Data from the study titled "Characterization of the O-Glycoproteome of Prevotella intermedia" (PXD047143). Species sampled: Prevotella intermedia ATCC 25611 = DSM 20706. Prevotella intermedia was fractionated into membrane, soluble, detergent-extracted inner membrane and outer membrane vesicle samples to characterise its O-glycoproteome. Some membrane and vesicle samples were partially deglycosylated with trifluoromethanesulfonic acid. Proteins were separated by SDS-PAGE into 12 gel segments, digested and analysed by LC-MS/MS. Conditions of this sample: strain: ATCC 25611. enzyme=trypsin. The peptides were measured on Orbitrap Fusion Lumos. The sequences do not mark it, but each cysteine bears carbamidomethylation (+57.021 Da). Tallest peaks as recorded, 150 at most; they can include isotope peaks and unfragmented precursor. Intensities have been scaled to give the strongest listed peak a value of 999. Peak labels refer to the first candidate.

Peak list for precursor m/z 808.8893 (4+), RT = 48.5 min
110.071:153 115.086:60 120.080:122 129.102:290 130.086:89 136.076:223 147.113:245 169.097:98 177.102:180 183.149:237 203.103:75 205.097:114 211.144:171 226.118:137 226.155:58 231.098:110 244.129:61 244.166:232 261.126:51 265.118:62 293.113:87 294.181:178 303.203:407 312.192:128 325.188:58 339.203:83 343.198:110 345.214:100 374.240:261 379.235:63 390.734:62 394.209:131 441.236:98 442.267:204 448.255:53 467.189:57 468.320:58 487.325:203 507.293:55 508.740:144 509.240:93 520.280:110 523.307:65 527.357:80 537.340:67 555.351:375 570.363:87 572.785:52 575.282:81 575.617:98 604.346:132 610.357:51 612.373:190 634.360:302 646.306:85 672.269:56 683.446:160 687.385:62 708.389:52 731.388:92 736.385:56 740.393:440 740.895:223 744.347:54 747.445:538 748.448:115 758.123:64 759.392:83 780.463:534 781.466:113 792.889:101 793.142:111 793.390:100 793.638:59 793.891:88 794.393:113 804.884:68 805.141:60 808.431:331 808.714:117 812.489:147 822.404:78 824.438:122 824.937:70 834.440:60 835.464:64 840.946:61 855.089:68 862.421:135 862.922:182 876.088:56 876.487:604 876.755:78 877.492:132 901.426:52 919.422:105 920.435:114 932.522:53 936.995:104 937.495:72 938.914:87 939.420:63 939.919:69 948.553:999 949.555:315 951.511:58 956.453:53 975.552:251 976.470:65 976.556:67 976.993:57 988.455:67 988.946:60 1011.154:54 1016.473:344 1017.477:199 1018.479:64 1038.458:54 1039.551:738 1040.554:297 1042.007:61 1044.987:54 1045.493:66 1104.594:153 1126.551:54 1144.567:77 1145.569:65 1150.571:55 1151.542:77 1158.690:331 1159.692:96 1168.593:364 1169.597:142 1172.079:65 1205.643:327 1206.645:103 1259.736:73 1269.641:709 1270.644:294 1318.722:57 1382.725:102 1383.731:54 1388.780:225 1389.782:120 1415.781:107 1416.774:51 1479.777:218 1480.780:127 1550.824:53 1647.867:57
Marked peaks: 110.071 is immonium H | 120.080 is immonium F | 129.102 is y1-H2O | 130.086 is y1-NH3 | 147.113 is y1 | 177.102 is a2 | 205.097 is b2 | 226.155 is y2-H2O | 244.166 is y2 | 345.214 is y3 | 508.740 is y9++ | 509.240 is y9++ isotope | 572.785 is y10++ | 575.282 is y15+++ | 575.617 is y15+++ isotope | 646.306 is y6 | 736.385 is y13++ | 744.347 is b7 | 759.392 is y7 | 792.889 is precursor-CH4SO++++ | 793.142 is precursor-CH4SO++++ isotope | 793.390 is precursor-CH4SO++++ 2nd isotope | 793.638 is precursor-CH4SO++++ 3rd isotope | 862.421 is y15++ | 862.922 is y15++ isotope | 876.088 is y22+++ | 919.422 is y8 | 938.914 is b16++ | 939.420 is b16++ isotope | 939.919 is b16++ 2nd isotope | 976.470 is y25+++ | 988.455 is b17++ | 1016.473 is y9 | 1017.477 is y9 isotope | 1018.479 is y9 2nd isotope | 1038.458 is b9 | 1044.987 is b18++ | 1045.493 is b18++ isotope | 1126.551 is y10-H2O | 1144.567 is y10 | 1145.569 is y10 isotope | 1151.542 is b10
Proposed peptide: GFTGLMHM(ox)FIMNIHDDVIKPCLGEDTPK - 50%; or GFTGLM(ox)HMFIMNIHDDVIKPCLGEDTPK - 40%
Neutral mass: 3231.528 Da
Probable co-eluting peptide: DKVVIGPAPAPITEYELM(ox)IAGVK, charge 3, m/z 809.78; its peaks: 244.129 is b2 | 303.203 is y3 | 343.198 is b3 | 374.240 is y4 | 442.267 is b4 | 487.325 is y5 | 555.351 is b5 | 612.373 is b6 | 634.360 is y6 | 747.445 is y7 | 780.463 is b8 | 876.487 is y8 | 948.553 is b10 | 1039.551 is y9 | 1158.690 is b12 | 1168.593 is y10 | 1259.736 is b13 | 1269.641 is y11 | 1382.725 is y12 | 1388.780 is b14 | 1479.777 is y13 | 1550.824 is y14 | 1647.867 is y15